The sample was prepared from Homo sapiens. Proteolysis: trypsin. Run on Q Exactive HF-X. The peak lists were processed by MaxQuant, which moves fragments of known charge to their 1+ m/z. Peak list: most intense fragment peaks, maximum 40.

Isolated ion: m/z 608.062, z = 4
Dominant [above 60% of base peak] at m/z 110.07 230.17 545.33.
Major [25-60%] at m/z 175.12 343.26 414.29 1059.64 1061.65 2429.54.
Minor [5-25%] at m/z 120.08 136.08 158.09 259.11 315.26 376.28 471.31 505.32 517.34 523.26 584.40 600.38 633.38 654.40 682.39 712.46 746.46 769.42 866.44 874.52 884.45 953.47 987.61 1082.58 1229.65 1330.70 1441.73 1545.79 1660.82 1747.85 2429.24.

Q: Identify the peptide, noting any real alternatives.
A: [TMT6plex]-IAMHSDSQTFSK[TMT6plex]DNSFR
Confidence: 0.99

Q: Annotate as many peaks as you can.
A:
175.12: y1
523.26: y4
1082.58: y7
1229.65: y8
1330.70: y9
1545.79: y11
1660.82: y12
1747.85: y13
343.26: b1
414.29: b2
545.33: b3
682.39: b4
769.42: b5
884.45: b6
158.09: y1-17
1441.73: y10-17
866.44: b6-18
953.47: b7-18
315.26: a1
517.34: a3
654.40: a4
2429.24: parent
110.07: imm H
120.08: imm F
230.17: whole tag

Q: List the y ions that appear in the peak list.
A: y1, y4, y7, y8, y9, y11, y12 and y13.

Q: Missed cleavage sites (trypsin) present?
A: 1 (after K12).

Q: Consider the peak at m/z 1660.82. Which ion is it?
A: At m/z 1660.82: y12, corresponding to the last 12 residues (DSQTFSKDNSFR), charge 1+.

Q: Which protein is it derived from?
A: Calpain-7 (CAPN7, Q9Y6W3), residues 408 to 424.